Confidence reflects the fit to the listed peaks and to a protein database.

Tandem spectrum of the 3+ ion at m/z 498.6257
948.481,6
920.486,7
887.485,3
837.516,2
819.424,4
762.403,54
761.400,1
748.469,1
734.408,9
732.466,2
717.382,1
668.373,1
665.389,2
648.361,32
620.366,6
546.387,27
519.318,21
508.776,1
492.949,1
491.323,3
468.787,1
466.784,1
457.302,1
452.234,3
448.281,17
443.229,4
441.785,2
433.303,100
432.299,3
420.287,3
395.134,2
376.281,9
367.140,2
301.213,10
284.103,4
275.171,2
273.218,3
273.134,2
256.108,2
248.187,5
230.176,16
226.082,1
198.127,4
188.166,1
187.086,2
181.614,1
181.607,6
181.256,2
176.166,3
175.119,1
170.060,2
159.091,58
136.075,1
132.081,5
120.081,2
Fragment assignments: 376.281 -> y1 +K(+229.16), 433.303 -> y2 +G, 546.387 -> y3 +L, 732.466 -> y4 +W, 301.213 -> b1 +(+229.16)-A, 448.281 -> b2 +F, 519.318 -> b3 +A, 648.361 -> b4 +E, 762.403 -> b5 +N, 948.481 -> b6 +W, 273.218 -> a1, 420.287 -> a2, 491.323 -> a3, 620.366 -> a4, 734.408 -> a5, 920.486 -> a6, 492.949 -> parent-17^3+, 120.081 -> F immonium, 159.091 -> W immonium
Leading candidate: (+229.16)-AFAENWLGK(+229.16) - 0.99
PTMs: a TMT 6/10/11-plex tag on the N-terminus and a TMT 6/10/11-plex tag on K9; Elemental formula: C65[13C]8H110N14[15N]2O17; Mass error: +7.3 ppm; Intensity explained: 79%; Cleavages seen: 8 of 8; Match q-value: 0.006; Source protein: Succinate--CoA ligase [ADP-forming] subunit beta (sucC, P0A838); Protein positions: 71-79; Precursor neutral mass: 1492.855 Da; Order not shown by the fragments: none

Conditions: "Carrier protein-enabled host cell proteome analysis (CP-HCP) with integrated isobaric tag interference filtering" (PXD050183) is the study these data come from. Sample source (organism): Escherichia coli. The study tests how a high-abundance recombinant protein (BSA) interferes with quantification of E. coli host cell proteins in TMT-multiplexed carrier-proteome experiments. It compares MS2 and MS3 (SPS with real-time search) acquisition methods and introduces an interference detection channel to flag co-isolation and co-fragmentation. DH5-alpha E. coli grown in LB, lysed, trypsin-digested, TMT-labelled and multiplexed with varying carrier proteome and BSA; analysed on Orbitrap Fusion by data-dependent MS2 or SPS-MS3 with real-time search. The sample: strain: DH5-alpha; material: cell lysate digest; medium: LB broth. Proteolytic enzyme: trypsin. Instrument: Orbitrap Fusion; fragmentation: HCD.